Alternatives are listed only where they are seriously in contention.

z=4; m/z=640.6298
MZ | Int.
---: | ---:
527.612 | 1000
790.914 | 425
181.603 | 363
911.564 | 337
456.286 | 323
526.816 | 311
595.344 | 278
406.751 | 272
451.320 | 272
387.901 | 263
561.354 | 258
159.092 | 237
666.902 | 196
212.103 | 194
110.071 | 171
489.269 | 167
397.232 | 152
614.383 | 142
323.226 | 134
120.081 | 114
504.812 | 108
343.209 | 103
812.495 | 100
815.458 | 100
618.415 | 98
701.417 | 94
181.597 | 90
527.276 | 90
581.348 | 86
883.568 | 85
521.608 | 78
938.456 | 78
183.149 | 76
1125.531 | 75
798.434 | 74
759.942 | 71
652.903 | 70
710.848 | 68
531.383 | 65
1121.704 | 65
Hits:
* [TMTpro]-LLSHGVPLPNWLINSYK[TMTpro] 0.99
Monoisotopic mass: 2558.4870 Da
Error: +1.2 ppm
Intensity explained: 45%
Bond coverage: 12 of 16
Source protein: Nuclear pore complex protein Nup160 (Nup160, Q9Z0W3)
Residues: 1280-1296
Organism: Mus musculus
Neutral mass: 2558.490 Da
Stretches of unproven order: L1-L2, H4-G5, P9-N10
Annotation: b_6 (911.56), b_6(2+) (456.29), b_5(2+) (406.75), y_1 (451.32), b_8(2+) (561.35), Imm-W (159.09), b_10(2+) (666.90), int. PN (212.10), Imm-H (110.07), y_2 (614.38), b_7(2+) (504.81), b_5 (812.50), y_4 (815.46), b_3 (618.42), y_3 (701.42), a_6 (883.57), y_4-NH3 (798.43), b_11(2+) (759.94), b_2 (531.38), b_8 (1121.70)

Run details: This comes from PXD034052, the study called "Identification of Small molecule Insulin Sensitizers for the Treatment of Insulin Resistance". Origin (species): Mus musculus. Experimental condition: multiplex: pooled TMTpro-16plex channels of mixed experimental conditions. Digest: trypsin. Instrument: Orbitrap Eclipse, HCD.